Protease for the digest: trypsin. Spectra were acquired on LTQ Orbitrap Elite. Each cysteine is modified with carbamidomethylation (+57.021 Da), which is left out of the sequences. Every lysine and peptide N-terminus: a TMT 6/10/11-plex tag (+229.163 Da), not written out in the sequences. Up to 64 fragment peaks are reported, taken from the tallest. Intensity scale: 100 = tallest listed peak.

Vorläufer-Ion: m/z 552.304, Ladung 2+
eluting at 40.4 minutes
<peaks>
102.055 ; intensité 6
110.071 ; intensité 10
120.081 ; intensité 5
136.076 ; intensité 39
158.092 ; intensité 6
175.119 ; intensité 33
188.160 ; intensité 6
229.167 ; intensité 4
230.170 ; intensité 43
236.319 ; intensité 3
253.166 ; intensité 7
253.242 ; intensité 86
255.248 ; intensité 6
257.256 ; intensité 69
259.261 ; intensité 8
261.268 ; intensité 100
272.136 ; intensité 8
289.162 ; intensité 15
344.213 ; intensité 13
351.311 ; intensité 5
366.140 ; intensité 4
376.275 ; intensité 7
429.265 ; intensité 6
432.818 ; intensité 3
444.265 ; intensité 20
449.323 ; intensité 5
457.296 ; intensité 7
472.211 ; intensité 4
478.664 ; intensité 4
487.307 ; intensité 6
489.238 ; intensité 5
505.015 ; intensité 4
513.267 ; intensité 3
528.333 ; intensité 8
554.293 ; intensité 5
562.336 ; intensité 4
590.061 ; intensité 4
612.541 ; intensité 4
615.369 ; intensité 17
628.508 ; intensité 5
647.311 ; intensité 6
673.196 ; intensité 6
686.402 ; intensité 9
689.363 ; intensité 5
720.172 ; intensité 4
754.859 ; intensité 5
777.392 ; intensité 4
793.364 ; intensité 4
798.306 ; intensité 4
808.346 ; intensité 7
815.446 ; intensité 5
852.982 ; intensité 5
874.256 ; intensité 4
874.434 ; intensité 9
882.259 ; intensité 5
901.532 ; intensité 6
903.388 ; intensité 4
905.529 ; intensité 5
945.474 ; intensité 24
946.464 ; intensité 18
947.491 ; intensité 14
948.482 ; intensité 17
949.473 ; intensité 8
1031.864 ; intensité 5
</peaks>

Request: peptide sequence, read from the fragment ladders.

The precursor's neutral mass is 1102.593 Da, given m/z 552.304 and charge 2+.

y fragments, read from the C-terminus, starting with one water and one proton (19.018):
y1 175.119: +156.101 = R
y2 289.162: +114.043 = N
y4 489.238: +200.076 = possibly A + E (order not shown)
y6 647.311: +158.073 = possibly A + S, or G + T (order not shown)
Last y ion to MH+: 456.29 = possibly A + R, or L/I + N, or Q + V, after taking off the terminal +229.16 (order not shown)

b-ion ladder, read starting at the N-terminus, from a single proton (1.007):
b1 344.213: +343.206 = N with the terminal +229.16
b2 457.296: +113.083 = L/I
b3 528.333: +71.037 = A
b4 615.369: +87.036 = S
b5 686.402: +71.033 = A
b6 815.446: +129.044 = E
Subtract the last b ion from the whole peptide (MH+, less water): 270.14 = possibly N + R (order not shown)

matched_peptide = NLASAENR; calculated_mass = 1102.593 Da. The masses do not tell L from I, so that choice is not read from the ladders.

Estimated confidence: 99%
Fragment ions: {"102.055": "E immonium", "158.092": "y1-NH3", "175.119": "y1", "230.170": "intact tag", "272.136": "y2-NH3", "289.162": "y2", "344.213": "b1", "457.296": "b2", "472.211": "y4-NH3", "489.238": "y4", "528.333": "b3", "615.369": "b4", "647.311": "y6", "686.402": "b5", "815.446": "b6"}